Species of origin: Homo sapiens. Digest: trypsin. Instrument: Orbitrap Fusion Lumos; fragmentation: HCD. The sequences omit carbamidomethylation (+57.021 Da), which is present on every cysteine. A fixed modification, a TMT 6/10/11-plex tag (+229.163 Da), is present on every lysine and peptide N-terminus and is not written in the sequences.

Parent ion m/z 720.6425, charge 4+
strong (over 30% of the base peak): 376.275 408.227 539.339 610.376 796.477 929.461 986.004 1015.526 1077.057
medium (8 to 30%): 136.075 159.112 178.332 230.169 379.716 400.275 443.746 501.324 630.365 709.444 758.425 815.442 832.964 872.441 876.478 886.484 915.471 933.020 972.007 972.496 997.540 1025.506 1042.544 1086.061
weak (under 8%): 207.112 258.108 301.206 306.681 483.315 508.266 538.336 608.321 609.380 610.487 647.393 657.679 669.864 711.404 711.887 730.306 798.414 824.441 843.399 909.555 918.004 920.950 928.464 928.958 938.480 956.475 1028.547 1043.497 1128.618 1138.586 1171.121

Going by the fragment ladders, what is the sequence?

The precursor, m/z 720.6425 with charge state 4+, has neutral mass 2878.541 Da.

From a start of water plus a proton (19.018), the y ions read from the C-terminal end:
y1 376.275: +357.257 = K(+229.16)
y2 539.339: +163.064 = Y
y3 610.376: +71.037 = A
y4 709.444: +99.068 = V
y5 796.477: +87.033 = S
y6 909.555: +113.078 = L/I
The whole peptide (MH+) lies 1969.99 above the last y ion, matching a gap of unknown composition

Stepping through the b ions from the N-terminus, beginning from a proton (1.007):
b1 301.206: +300.199 = A with the terminal +229.16
b2 400.275: +99.069 = V
b3 501.324: +101.049 = T
b4 630.365: +129.041 = E
b5 758.425: +128.060 = Q
b6 815.442: +57.017 = G
b7 886.484: +71.042 = A
b8 1015.526: +129.042 = E
b9 1128.618: +113.092 = L/I

Between the cleavages of b 1128.618 and y 909.555, by the precursor mass: 842.38 = a gap of unknown composition

These steps get as far as AVTEQGAEL[842.38 Da]LSVAYK, leaving the gaps open. Mass does not tell L from I, so L stands for either.

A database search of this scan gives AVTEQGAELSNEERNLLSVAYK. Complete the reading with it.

The gap of 842.38 is SNEERNL, calculated 842.388.
Peptide mass: 2878.544 Da (calculated).

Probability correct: 0.99
Annotation: 376.275: y1, 539.339: y2, 610.376: y3, 709.444: y4, 796.477: y5, 909.555: y6, 832.964: y12^2, 876.478: y13^2, 933.020: y14^2, 997.540: y15^2, 301.206: b1, 400.275: b2, 501.324: b3, 630.365: b4, 758.425: b5, 815.442: b6, 886.484: b7, 1015.526: b8, 1128.618: b9, 872.441: b14^2, 929.461: b15^2, 986.004: b16^2, 1042.544: b17^2, 1086.061: b18^2, 1171.121: b20^2, 483.315: b3-18, 798.414: b6-17, 920.950: b15-17^2, 1077.057: b18-18^2, 258.108: internal EQ, 136.075: imm(Y), 230.169: cleaved tag